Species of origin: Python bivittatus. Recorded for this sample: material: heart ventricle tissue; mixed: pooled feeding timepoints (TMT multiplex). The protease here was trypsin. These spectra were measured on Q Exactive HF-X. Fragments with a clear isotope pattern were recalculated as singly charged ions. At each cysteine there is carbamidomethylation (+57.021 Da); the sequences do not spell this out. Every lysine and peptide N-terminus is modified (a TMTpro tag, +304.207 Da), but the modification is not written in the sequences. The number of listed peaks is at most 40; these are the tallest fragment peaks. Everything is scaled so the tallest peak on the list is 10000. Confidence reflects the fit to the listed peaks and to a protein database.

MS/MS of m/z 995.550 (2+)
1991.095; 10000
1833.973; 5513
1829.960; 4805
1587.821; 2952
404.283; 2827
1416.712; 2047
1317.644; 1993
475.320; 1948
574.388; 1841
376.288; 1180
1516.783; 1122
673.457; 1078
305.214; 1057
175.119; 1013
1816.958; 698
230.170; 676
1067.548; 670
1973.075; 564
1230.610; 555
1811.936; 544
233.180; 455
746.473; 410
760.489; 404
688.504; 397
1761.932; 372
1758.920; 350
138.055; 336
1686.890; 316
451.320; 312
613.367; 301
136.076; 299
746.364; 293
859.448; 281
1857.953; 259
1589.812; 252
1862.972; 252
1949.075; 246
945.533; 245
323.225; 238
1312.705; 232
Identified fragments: 175.119 (y1) | 1067.548 (y9) | 1230.610 (y10) | 1317.644 (y11) | 1416.712 (y12) | 404.283 (b1) | 475.320 (b2) | 574.388 (b3) | 673.457 (b4) | 760.489 (b5) | 1312.705 (b10) | 1589.812 (b12) | 376.288 (a1) | 136.076 (immonium Y) | 305.214 (tag ion)
Possible sequences:
1. VAVVSYSSNTNYLIR [near certain]
Chemical formula: C83[13C]7H145N21[15N]2O27 | Theoretical neutral mass: 1989.0856 Da | Explained intensity: 35% | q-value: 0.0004 | Measured neutral mass: 1989.085 Da